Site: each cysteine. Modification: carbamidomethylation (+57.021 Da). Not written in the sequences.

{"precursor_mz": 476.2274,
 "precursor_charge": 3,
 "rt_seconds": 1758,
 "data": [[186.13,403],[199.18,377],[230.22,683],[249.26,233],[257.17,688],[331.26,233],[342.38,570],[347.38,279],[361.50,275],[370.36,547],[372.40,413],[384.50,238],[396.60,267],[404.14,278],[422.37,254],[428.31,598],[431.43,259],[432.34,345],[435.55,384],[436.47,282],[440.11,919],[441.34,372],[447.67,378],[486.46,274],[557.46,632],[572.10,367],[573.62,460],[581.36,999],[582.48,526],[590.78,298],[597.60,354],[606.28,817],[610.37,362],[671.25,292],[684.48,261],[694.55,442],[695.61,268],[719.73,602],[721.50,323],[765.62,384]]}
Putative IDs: {"GSHSWEGEANKPK": "95%"}
Mods: none
Chemical formula: C61H91N19O21
Precursor error: -2.3 ppm
Bond coverage: 4 of 12
Cleavage: one end was not made by the enzyme
Order not shown by the fragments: G1-H3, S4-E6, G7-E8, N10-K13
Fragment assignments: 372.40 (y3 or y7++), 435.55 (b8++), 486.46 (y4), 557.46 (y5), 573.62 (y10++), 684.48 (b6)

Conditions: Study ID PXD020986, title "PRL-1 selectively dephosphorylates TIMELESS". The sample is from Drosophila melanogaster. tagged TIM or PER with kinases, plus PRL-1 or PRL-1 dsRNA. The enzyme used for digestion was trypsin. Instrument: LTQ Orbitrap Elite; fragmentation: CID. The fragment scans are low resolution (about ±0.5 m/z).